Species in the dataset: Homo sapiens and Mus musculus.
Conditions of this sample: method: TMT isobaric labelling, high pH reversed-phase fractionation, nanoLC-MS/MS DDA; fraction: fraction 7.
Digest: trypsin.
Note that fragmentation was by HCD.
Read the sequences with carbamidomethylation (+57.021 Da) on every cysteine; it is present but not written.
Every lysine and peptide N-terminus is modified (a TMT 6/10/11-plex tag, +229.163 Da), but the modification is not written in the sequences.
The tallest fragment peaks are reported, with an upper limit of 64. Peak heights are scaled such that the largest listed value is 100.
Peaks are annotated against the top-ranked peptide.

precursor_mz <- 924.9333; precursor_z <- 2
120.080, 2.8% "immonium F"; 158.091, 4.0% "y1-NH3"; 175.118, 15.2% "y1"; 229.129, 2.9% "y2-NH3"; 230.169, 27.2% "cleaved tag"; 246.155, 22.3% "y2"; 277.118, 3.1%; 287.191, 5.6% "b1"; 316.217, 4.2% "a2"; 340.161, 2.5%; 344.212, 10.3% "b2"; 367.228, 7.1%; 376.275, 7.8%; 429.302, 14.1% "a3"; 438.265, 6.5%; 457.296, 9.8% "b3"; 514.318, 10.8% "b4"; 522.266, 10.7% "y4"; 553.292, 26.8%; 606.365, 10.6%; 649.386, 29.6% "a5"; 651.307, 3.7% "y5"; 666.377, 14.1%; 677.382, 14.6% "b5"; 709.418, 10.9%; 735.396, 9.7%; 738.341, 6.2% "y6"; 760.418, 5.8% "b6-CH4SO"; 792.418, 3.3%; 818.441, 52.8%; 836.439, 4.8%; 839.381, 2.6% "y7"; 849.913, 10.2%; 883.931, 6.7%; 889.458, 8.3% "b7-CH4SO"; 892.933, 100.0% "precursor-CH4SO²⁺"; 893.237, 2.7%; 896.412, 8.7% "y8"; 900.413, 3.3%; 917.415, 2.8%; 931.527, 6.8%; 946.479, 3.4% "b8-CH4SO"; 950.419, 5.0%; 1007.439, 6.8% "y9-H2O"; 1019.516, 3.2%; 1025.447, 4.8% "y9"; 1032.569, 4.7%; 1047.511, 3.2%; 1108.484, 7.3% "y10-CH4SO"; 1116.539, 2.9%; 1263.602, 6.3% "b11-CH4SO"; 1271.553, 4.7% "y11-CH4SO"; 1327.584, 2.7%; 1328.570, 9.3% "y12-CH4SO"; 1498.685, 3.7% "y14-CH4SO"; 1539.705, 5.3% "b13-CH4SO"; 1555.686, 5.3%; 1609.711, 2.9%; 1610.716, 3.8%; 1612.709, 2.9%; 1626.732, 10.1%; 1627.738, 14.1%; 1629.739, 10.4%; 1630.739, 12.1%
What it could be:
  GGLGYM(ox)EGTSEFEAR (0.99)
Modified residues: oxidation on M6
Chemical formula: C76[13C]4H122N19[15N]O28S
Monoisotopic mass: 1847.8563 Da
Error: -2.3 ppm
Cleavages seen: 13 of 14
Protein's organism: Mus musculus
Measured neutral mass: 1847.852 Da
Order not fixed by the main ion series: F12-E13